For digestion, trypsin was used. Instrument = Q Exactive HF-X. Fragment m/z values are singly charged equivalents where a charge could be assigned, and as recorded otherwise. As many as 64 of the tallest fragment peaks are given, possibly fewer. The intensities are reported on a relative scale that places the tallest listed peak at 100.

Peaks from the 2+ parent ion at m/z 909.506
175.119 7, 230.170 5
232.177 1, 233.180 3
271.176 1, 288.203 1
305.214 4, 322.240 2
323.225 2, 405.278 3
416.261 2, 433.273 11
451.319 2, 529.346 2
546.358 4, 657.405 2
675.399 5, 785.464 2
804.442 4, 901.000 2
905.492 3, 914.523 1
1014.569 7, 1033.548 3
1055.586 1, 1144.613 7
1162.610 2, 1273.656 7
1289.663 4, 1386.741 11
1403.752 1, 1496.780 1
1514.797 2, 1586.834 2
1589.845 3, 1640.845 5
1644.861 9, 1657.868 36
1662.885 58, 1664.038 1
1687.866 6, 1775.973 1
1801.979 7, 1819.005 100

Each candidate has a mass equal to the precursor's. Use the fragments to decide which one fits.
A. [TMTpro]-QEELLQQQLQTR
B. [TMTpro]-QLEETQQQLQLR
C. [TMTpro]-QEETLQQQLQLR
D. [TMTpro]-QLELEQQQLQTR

B

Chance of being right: 0.99
Ions assigned:
175.119,y1
288.203,y2
416.261,y3
529.346,y4
657.405,y5
785.464,y6
1014.569,y8
433.273,b1
546.358,b2
675.399,b3
804.442,b4
905.492,b5
1033.548,b6
1289.663,b8
271.176,y2-NH3
405.278,a1
901.000,parent-NH3++
305.214,intact tag